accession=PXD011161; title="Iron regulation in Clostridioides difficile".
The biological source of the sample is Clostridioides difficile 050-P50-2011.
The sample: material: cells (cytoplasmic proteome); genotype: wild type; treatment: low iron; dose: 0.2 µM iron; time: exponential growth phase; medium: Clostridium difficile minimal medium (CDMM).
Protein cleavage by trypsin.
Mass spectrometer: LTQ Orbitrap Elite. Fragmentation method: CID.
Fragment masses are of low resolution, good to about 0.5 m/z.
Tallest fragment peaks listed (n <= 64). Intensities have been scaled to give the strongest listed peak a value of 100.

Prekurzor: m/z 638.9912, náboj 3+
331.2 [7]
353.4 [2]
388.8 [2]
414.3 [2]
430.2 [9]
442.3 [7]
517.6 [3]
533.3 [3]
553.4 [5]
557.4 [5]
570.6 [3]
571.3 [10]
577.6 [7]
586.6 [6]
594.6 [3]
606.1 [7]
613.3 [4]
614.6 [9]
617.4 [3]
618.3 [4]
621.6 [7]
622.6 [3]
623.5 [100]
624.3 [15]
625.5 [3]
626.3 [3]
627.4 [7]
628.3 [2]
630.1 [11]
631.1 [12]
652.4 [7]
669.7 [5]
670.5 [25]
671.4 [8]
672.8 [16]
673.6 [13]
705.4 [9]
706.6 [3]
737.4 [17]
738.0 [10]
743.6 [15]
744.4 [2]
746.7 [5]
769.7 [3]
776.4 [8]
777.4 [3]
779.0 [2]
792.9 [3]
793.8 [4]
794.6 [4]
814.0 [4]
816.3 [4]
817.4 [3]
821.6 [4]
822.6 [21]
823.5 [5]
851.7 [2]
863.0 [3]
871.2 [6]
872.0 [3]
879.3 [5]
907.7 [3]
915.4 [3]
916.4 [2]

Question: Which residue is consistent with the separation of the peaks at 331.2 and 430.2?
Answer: Observed 99.0, residue mass 99.1, matched to valine (V).

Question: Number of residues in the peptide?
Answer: A total of 18 residues.

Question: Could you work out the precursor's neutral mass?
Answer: First m/z − 1.00728, then × 3: 1913.952 Da.

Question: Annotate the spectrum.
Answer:
331.2	y3
430.2	y4
705.4	y6
776.4	y7
623.5	y11^2
672.8	y12^2
737.4	y13^2
822.6	y15^2
442.3	b5
571.3	b6
670.5	b7
743.6	b14^2
671.4	b7 13C
706.6	y6 13C
777.4	y7 13C

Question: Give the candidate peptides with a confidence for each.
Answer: SAIGIEVPNEEAQM[Oxidation]VGVR
Est. probability: 0.99

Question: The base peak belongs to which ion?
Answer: The peak at m/z 623.5 is y11^2: the last 11 residues (PNEEAQMVGVR), charge 2+.

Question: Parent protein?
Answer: DNA translocase FtsK (KRQ00_000517, A0A9P3U0Q1), residues 430 to 447; it is shared, with other genes numbering 2.

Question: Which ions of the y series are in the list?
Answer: y3, y4, y6, y7, y11, y12, y13 and y15.